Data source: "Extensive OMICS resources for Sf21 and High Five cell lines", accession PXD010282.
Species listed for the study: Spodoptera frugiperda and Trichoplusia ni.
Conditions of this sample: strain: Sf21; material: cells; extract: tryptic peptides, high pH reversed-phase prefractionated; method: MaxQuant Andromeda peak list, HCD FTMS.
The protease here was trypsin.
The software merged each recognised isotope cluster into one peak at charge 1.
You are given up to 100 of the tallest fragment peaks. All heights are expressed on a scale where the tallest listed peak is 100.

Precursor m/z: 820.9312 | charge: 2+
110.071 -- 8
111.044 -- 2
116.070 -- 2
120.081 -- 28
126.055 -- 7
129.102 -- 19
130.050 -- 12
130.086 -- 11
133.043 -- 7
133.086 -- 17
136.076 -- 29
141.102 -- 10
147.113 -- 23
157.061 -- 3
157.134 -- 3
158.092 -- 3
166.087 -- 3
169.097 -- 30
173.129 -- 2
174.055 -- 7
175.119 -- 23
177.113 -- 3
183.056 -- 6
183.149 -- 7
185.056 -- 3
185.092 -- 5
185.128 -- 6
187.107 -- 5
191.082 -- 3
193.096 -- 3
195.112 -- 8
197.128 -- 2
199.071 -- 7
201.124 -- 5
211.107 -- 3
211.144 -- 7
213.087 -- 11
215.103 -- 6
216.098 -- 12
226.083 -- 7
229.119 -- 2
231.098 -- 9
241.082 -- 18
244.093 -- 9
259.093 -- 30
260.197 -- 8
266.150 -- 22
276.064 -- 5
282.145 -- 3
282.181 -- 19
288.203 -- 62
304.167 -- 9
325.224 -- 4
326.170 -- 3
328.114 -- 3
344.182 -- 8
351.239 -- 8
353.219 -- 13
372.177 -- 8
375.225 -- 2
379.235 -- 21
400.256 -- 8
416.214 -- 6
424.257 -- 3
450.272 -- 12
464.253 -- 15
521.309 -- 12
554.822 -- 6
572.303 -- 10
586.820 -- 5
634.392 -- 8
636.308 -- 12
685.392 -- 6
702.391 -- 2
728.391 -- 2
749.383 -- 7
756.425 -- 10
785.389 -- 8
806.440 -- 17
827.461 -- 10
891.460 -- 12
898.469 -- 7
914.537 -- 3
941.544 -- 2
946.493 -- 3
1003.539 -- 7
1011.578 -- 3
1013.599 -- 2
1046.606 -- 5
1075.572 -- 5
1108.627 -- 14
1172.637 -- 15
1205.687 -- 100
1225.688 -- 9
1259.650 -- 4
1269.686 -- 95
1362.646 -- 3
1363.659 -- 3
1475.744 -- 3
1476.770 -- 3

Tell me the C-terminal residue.
Lysine (K).

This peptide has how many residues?
16 amino acid residues.

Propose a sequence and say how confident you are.
1. (+27.99)-TEIPPALAALGDGM(+15.99)IK 0.85

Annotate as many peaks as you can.
1205.687 (y13-CH4SO), 1269.686 (y13), 259.093 (b2), 147.113 (y1), 266.150 (internal-PPA), 379.235 (internal-IPPA), 129.102 (y1-H2O), 282.181 (internal-PAL), 241.082 (b2-H2O), 464.253 (y4), 1172.637 (y12), 353.219 (internal-PALA), 450.272 (internal-PPALA), 891.460 (y9), 521.309 (internal-PPALAA), 130.050 (b1), 636.308 (y6), 130.086 (y1-NH3), 572.303 (y6-CH4SO), 827.461 (y9-CH4SO), 756.425 (y8-CH4SO), 231.098 (a2), 344.182 (a3), 260.197 (y2), 400.256 (y4-CH4SO), 372.177 (b3), 749.383 (y7), 685.392 (y7-CH4SO), 554.822 (y12-CH4SO++), 586.820 (y12++), 1075.572 (y11), 1363.659 (b14-H2O), 1011.578 (y11-CH4SO), 424.257 (internal-PALAA)

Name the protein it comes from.
SFRICE_017331 (SFRICE_017331, A0A2H1VYE5, Spodoptera frugiperda), residues 273 to 288 (shared; other genes: 2).

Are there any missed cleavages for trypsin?
It has none.

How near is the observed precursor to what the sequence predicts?
Against the calculated m/z of 820.9318, the error is -0.8 ppm.

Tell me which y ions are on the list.
y1, y2, y4, y6, y7, y9, y11, y12 and y13.